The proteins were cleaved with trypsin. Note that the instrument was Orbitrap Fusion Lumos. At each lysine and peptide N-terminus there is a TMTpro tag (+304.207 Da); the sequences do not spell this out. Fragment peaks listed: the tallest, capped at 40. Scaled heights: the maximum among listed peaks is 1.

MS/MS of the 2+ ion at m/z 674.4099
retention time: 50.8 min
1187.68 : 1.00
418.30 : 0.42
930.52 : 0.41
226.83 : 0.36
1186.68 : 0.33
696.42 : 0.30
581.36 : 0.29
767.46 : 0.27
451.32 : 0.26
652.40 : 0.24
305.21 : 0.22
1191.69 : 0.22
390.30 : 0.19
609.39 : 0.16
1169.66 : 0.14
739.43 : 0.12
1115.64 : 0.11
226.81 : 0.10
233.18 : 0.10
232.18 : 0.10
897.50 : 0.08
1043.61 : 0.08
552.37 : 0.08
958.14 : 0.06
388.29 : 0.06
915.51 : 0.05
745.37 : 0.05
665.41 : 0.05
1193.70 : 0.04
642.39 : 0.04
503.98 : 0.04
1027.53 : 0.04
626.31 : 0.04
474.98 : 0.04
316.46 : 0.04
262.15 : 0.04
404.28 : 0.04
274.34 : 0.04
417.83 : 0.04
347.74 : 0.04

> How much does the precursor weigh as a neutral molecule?
Using (m/z − 1.00728) × 2, the mass is 1346.805 Da.

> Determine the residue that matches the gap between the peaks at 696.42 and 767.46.
The gap equals 71.04 and corresponds to alanine (A), which has a residue mass of 71.04.

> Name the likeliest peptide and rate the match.
LYASGTK
Assignment confidence: 0.99

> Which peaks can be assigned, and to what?
* 305.21 = intact tag
* 390.30 = a1
* 418.30 = b1
* 451.32 = y1
* 552.37 = y2
* 581.36 = b2
* 609.39 = y3
* 652.40 = b3
* 665.41 = parent-H2O²⁺
* 696.42 = y4
* 739.43 = b4
* 767.46 = y5
* 897.50 = b6
* 930.52 = y6